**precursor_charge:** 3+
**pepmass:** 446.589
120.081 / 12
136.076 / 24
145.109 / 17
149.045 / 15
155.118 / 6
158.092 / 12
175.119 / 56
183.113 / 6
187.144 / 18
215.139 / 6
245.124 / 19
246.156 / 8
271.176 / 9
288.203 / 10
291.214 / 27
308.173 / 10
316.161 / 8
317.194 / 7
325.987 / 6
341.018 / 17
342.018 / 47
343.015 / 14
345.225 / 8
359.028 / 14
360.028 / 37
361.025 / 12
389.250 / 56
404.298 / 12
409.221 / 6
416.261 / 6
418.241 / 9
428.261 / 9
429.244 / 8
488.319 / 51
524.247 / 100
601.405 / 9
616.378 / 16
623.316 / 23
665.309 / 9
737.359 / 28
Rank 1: [+144.1021]-YTDVNIVTIR, high
Bond coverage: 9 of 9 | Source protein: Isocitrate dehydrogenase [NAD] subunit alpha, mitochondrial (Idh3a, Q9D6R2) | Location: 137-146 | Taxon: Mus musculus | Observed mass: 1336.745 Da | Specificity: one end was not made by the enzyme | Order not fixed by the main ion series: none
Peak annotations:
* 136.076 = imm. Y
* 145.109 = tag ion
* 158.092 = y1-NH3+
* 175.119 = y1+
* 187.144 = TI-CO internal
* 215.139 = TI internal
* 271.176 = y2-NH3+
* 288.203 = y2+
* 308.173 = b1+
* 389.250 = y3+
* 409.221 = b2+
* 488.319 = y4+
* 524.247 = b3+
* 601.405 = y5+
* 623.316 = b4+
* 737.359 = b5+

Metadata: The sample originates from Mus musculus. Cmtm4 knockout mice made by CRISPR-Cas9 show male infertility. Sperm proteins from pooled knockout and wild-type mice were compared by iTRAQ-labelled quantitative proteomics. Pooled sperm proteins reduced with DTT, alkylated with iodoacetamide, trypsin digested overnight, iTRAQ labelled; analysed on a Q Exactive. Proteins were digested with trypsin. Instrument of acquisition: Q Exactive.